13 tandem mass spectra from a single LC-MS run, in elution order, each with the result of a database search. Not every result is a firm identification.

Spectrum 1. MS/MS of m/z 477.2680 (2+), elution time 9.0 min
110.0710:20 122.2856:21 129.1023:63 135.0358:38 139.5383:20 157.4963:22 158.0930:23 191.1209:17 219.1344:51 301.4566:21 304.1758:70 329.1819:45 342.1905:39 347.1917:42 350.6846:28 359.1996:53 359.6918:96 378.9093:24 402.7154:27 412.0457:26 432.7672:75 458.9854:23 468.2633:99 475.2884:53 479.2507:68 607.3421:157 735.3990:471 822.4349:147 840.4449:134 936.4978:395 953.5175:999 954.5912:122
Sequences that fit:
  NARHKQSL (90%)
Modified residues: none
Chemical formula: C39H68N16O12
Protein: Desmoplakin (DSP, P15924)
Protein positions: 1306-1313
Peak identities: 735.3990 b6+ | 607.3421 b5+ | 822.4349 b7+ | 468.2633 prec-H2O++ | 359.6918 b6-NH3++ | 304.1758 b5++ | 479.2507 b4+ | 359.1996 b6-H2O++ | 475.2884 y4+ | 219.1344 y2+ | 329.1819 y3-H2O+ | 347.1917 y3+ | 342.1905 b3+ | 402.7154 b7-H2O++ | 158.0930 a2+ | 110.0710 immonium H

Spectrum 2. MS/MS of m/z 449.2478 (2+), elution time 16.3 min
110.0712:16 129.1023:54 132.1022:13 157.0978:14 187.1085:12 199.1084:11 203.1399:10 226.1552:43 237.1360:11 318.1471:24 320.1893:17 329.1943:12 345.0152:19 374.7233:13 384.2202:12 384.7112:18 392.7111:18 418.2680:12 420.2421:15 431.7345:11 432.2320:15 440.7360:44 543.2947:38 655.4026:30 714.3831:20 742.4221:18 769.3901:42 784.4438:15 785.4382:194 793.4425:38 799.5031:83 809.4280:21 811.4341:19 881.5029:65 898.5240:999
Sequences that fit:
  KPEPKPAM (85%)
  anything else (15%)
Modified residues: none
Chemical formula: C40H68N10O11S
Protein: Ras-related protein Rab-33B (RAB33B, Q9H082)
Protein positions: 218-225
Peak identities: 440.7360 prec-NH3++ | 226.1552 b2+ | 769.3901 y7+ | 543.2947 y5+ | 318.1471 y3+ | 374.7233 b7++

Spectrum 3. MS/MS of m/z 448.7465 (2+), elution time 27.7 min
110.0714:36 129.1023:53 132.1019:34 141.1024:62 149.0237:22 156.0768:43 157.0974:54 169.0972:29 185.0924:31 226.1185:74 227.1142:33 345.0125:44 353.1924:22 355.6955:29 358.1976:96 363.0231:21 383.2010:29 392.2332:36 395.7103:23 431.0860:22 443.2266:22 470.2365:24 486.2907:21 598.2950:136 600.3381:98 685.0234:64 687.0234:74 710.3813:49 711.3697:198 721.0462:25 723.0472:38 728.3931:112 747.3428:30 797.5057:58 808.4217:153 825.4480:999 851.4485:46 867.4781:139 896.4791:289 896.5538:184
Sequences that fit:
  APQNKPEL (98%)
Modified residues: none
Chemical formula: C39H65N11O13
Protein: Protein FAM107B (FAM107B, Q9H098)
Protein positions: 46-53
Peak identities: 825.4480 y7+ | 896.4791 prec+ | 711.3697 y6-NH3+ | 808.4217 y7-NH3+ | 728.3931 y6+ | 600.3381 y5+ | 358.1976 y3+ | 226.1185 internal PQ | 141.1024 a2+ | 710.3813 y6-H2O+ | 132.1019 y1+ | 169.0972 b2+ | 383.2010 b7++ | 355.6955 y6-H2O++ | 486.2907 y4+

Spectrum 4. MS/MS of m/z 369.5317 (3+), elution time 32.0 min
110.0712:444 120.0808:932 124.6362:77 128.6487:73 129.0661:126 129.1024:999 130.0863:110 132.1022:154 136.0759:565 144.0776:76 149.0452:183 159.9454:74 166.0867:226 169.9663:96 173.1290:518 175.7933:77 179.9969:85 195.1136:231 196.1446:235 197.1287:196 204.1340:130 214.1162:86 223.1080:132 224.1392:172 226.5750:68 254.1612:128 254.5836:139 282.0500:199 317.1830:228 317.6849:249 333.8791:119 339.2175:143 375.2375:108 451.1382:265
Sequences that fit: no peptide assigned

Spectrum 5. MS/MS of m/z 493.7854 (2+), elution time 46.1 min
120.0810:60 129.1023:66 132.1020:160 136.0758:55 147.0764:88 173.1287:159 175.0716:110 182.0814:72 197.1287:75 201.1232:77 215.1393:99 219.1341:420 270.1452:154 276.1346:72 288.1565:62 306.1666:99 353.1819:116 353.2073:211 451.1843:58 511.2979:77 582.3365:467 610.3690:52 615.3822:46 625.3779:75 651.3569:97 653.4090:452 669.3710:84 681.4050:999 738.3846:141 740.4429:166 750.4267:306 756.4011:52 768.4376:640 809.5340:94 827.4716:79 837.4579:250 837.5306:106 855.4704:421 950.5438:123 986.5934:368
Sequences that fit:
  APRSVAVSSI (90%)
  SLRPQVSSI (5%)
The fragments do not clearly separate these candidates.
Modified residues: none
Chemical formula: C42H75N13O14
Protein: Interleukin-27 receptor subunit alpha (IL27RA, Q6UWB1)
Protein positions: 322-331
Peak identities (top candidate): 681.4050 b7+ | 768.4376 b8+ | 582.3365 b6+ | 653.4090 a7+ | 855.4704 b9+ | 219.1341 y2+ | 750.4267 b8-H2O+ | 837.4579 b9-H2O+ | 740.4429 a8+ | 132.1020 y1+ | 175.0716 internal SS | 306.1666 y3+ | 147.0764 internal SS-CO | 827.4716 a9+ | 511.2979 b5+ | 201.1232 y2-H2O+ | 288.1565 y3-H2O+ | 610.3690 internal PRSVAV

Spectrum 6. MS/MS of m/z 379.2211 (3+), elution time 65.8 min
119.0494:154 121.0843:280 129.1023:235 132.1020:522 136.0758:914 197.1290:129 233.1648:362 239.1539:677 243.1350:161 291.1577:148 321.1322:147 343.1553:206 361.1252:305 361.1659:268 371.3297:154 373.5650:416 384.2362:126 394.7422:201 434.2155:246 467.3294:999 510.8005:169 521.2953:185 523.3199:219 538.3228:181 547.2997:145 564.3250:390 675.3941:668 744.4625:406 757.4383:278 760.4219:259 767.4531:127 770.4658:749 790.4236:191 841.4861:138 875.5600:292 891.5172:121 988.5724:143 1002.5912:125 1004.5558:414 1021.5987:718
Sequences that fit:
  YNRIKITDL (90%)
Modified residues: none
Chemical formula: C51H86N14O15
Protein: Myeloid cell nuclear differentiation antigen (MNDA, P41218)
Protein positions: 43-51
Peak identities: 136.0758 immonium Y | 770.4658 b6-H2O+ | 675.3941 b5+ | 132.1020 y1+ | 1004.5558 b8+ | 434.2155 b3+ | 394.7422 b6++ | 547.2997 b4+ | 384.2362 internal NRI

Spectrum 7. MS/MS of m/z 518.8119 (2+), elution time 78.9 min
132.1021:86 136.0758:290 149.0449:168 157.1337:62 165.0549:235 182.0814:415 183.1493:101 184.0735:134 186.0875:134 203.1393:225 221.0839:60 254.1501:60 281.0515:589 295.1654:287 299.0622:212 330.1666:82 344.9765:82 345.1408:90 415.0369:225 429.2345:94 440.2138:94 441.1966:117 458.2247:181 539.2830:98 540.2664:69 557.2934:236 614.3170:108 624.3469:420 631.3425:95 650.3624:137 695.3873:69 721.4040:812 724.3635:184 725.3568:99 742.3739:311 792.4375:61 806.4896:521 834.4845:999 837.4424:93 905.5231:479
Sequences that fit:
  APRGLEPIAI (85%)
  anything else (15%)
Modified residues: none
Chemical formula: C47H81N13O13
Protein: Aquaporin-9 (AQP9, O43315)
Protein positions: 187-196
Peak identities: 834.4845 b8+ | 721.4040 b7+ | 806.4896 a8+ | 905.5231 b9+ | 624.3469 b6+ | 203.1393 y2+ | 650.3624 internal PRGLEP | 132.1021 y1+

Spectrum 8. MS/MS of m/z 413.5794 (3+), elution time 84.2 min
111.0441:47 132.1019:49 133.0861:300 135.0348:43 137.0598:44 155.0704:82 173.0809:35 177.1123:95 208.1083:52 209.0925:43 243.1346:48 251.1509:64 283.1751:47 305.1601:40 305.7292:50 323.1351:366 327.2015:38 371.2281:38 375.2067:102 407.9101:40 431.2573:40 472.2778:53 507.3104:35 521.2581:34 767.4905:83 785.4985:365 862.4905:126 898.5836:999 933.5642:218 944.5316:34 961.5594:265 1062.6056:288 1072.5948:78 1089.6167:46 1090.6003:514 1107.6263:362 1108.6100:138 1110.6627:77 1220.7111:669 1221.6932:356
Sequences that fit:
  QPDLRRIVEL (98%)
Modified residues: none
Chemical formula: C54H95N17O16
Protein: Enhancer of mRNA-decapping protein 4 (EDC4, Q6P2E9)
Protein positions: 566-575
Peak identities: 898.5836 y7+ | 1090.6003 b9-NH3+ | 323.1351 b3-H2O+ | 785.4985 y6+ | 1107.6263 b9+ | 961.5594 b8-NH3+ | 862.4905 b7-NH3+ | 375.2067 b6-NH3++ | 767.4905 y6-H2O+ | 1110.6627 y9+ | 208.1083 b2-H2O+ | 132.1019 y1+ | 243.1346 y2-H2O+ | 1089.6167 b9-H2O+ | 209.0925 b2-NH3+ | 431.2573 b7-H2O++ | 507.3104 y8++

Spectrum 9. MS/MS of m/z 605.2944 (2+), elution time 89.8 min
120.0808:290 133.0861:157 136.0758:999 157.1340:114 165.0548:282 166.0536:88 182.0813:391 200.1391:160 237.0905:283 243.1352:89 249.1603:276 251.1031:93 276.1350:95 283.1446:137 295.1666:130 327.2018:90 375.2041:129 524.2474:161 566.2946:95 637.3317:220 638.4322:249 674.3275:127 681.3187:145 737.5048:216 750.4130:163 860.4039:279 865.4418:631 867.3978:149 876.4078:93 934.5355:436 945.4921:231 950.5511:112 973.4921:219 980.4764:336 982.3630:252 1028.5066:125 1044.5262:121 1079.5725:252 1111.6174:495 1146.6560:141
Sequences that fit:
  ALDSHILDYY (95%)
Modified residues: none
Chemical formula: C56H80N12O18
Protein: tRNA (guanine(6)-N(2))-methyltransferase THUMP3 (THUMPD3, Q9BV44)
Protein positions: 179-188
Peak identities: 136.0758 immonium Y | 865.4418 b8+ | 182.0813 y1+ | 637.3317 b6+ | 750.4130 b7+ | 524.2474 b5+ | 1028.5066 b9+ | 157.1340 a2+

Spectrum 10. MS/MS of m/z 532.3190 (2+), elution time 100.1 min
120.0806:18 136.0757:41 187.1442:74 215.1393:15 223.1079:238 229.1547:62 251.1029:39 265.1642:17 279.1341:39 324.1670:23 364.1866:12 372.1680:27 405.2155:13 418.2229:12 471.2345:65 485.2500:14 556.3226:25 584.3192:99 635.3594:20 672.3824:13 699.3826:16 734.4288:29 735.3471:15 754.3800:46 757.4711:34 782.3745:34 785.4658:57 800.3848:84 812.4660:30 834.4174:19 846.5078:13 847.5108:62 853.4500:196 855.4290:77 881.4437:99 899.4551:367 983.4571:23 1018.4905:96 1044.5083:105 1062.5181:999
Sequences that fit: no peptide assigned
Several fragments fit a peptide of similar m/z: SYLFSHVPL/2 at m/z 531.79, with 229.1547 y2+ | 251.1029 b2+ | 364.1866 b3+ | 699.3826 y6+ | 735.3471 b6+ | 812.4660 y7+ | 834.4174 b7+

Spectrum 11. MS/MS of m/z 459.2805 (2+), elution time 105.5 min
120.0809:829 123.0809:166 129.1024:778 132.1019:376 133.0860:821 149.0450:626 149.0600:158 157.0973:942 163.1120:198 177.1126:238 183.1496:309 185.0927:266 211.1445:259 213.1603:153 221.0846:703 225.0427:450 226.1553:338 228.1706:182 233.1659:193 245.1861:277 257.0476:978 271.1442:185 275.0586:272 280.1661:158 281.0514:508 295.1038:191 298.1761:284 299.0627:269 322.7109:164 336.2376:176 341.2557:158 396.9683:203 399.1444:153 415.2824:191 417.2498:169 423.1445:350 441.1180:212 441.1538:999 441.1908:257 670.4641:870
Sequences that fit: no confident match

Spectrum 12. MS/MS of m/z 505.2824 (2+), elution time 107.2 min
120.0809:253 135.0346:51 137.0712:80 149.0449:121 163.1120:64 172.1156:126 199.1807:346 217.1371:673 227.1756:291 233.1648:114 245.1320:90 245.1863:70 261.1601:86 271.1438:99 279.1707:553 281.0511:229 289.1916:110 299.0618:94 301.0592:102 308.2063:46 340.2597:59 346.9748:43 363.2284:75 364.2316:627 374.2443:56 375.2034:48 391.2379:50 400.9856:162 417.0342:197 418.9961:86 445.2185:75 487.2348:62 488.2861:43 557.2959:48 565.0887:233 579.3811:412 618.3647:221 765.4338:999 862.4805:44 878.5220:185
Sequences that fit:
  MLFGGILMK (85%)
  anything else (15%)
Modified residues: none
Chemical formula: C47H80N10O10S2
Protein: Solute carrier organic anion transporter family member 2A1 (SLCO2A1, Q92959)
Protein positions: 380-388
Peak identities: 765.4338 y7+ | 217.1371 a2+ | 120.0809 immonium F | 618.3647 y6+ | 878.5220 y8+ | 245.1320 b2+ | 391.2379 y3+ | 375.2034 internal LFGG

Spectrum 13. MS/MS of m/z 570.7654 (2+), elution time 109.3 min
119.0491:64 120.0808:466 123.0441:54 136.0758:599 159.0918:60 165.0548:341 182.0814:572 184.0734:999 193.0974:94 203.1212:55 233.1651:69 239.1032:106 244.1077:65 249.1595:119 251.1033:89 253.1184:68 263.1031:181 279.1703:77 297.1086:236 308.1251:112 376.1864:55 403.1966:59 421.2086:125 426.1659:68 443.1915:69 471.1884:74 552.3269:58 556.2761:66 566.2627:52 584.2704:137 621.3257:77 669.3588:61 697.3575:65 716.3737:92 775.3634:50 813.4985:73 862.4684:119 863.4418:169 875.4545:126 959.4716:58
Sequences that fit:
  IYSGYIFDY (95%)
Modified residues: none
Chemical formula: C57H73N9O16
Protein: RNA-binding protein Raly (RALY, Q9UKM9)
Protein positions: 108-116
Peak identities: 136.0758 immonium Y | 182.0814 y1+ | 120.0808 immonium F | 297.1086 y2+ | 263.1031 internal FD | 584.2704 b5+ | 421.2086 b4+ | 249.1595 a2+ | 308.1251 internal YSG | 251.1033 internal YS | 471.1884 internal YSGY | 426.1659 y3-H2O+ | 556.2761 a5+ | 697.3575 b6+ | 669.3588 a6+ | 403.1966 b4-H2O+ | 376.1864 internal IFD | 566.2627 b5-H2O+

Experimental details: The sample was taken from Homo sapiens. HLA class I immunopeptidomics of primary colorectal tumours was combined with matched RNA-seq. The aim was to find tumour-associated and aberrantly expressed tumour-specific antigens, and to test whether microsatellite-stable tumours are antigen poor compared with microsatellite-unstable ones. Each tumour gave one immunoprecipitation, injected twice. Experimental condition: material: primary tumor tissue (colon); clinical group: colorectal adenocarcinoma; extract: HLA class I peptides (W6/32 immunoprecipitation). Enzyme: none (no digestion step). MS instrument: Orbitrap Ascend.